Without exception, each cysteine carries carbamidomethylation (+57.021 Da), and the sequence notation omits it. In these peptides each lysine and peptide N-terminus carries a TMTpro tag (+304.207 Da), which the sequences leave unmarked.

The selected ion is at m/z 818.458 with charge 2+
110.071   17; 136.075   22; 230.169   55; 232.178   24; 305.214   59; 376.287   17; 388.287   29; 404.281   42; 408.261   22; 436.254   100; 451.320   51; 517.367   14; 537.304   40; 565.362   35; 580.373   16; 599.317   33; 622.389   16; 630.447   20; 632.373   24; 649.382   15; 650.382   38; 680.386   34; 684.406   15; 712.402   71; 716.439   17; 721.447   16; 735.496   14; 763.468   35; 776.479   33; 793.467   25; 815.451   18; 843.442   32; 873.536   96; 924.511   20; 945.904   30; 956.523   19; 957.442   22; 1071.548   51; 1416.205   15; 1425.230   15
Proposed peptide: MYLMLDNK
ID confidence: near certain
Chemical formula: C61[13C]14H124N12[15N]4O19S2
Monoisotopic mass: 1634.9021 Da
Bonds covered: 7 of 7
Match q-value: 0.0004
Source protein: Signal transducer and activator of transcription 1-alpha/beta (STAT1, P42224)
Taxon: Homo sapiens
Measured neutral mass: 1634.901 Da
Stretches of unproven order: none
Peak labels:
136.075: Y immonium
305.214: tag ion
408.261: a1
436.254: b1
451.320: y1
565.362: y2
599.317: b2
680.386: y3
684.406: a3
712.402: b3
793.467: y4
815.451: a4
843.442: b4
924.511: y5
956.523: b5
1071.548: b6

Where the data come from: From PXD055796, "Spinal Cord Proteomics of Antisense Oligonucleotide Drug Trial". In terms of species, the sample is from Homo sapiens. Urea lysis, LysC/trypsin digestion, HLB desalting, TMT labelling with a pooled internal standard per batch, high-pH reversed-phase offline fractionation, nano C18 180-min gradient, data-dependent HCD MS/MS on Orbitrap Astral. Conditions of this sample: run type: fraction series; material: spinal cord tissue; extract: high-pH reversed-phase peptide fraction; fraction: 23. For digestion, trypsin was used. Acquisition details: instrument Orbitrap Astral, fragmentation HCD.